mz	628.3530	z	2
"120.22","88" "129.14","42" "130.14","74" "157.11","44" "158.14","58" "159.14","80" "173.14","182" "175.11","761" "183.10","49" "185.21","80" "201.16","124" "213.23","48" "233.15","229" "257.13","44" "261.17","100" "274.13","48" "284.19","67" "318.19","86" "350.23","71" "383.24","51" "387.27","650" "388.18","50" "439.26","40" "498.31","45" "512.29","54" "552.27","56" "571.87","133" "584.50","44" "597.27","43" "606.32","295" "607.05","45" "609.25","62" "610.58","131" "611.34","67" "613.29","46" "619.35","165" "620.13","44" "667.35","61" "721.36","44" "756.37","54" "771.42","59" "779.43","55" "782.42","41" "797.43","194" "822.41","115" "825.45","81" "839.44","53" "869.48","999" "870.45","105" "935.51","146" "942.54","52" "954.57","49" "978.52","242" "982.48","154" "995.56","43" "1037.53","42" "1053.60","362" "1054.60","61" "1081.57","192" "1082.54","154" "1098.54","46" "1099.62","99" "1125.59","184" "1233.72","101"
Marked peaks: y1 +R = 175.11 | y2 +V = 274.13 | y3 +I = 387.27 | y7 = 839.44 | y9 +GV = 995.56 | y9++ = 498.31 | y10++ +F = 571.87 | b2 +IF = 261.17 | b3 +G = 318.19 | b8 = 869.48 | b9 +I = 982.48 | b10 +V = 1081.57 | y1-H2O = 157.11 | y1-NH3 = 158.14 | y2-NH3 = 257.13 | y6-NH3 = 721.36 | y7-NH3 = 822.41 | y9-NH3 = 978.52 | y10-NH3 = 1125.59 | a2 = 233.15 | a9 = 954.57 | a10 = 1053.60 | F immonium = 120.22 | y3 M+1 = 388.18 | b8 M+1 = 870.45 | b10 M+1 = 1082.54
Peptide matches:
  IFGVTTLDIVR plus a sodium ion in place of a proton (+21.982 Da), site not determined: 90%
From protein: Malate dehydrogenase, mitochondrial (MDH2, P40926)
Species: Homo sapiens
Neutral mass: 1254.691 Da

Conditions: The specimen is from Homo sapiens. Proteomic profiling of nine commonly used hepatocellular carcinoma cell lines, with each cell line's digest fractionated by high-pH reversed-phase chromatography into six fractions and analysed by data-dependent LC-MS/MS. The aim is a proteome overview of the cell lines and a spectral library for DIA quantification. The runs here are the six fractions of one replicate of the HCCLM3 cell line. Sample details: run type: fraction series; strain: HCCLM3; material: cultured cells; health: hepatocellular carcinoma; medium: DMEM with 10% fetal bovine serum; extract: whole-cell lysate tryptic peptides, high-pH reversed-phase fractionated; fraction: 1. Enzymatic digestion was performed using trypsin. Recorded with HCD fragmentation (instrument: Q Exactive HF). Fragments were measured at unit resolution, so match them within 0.5 m/z.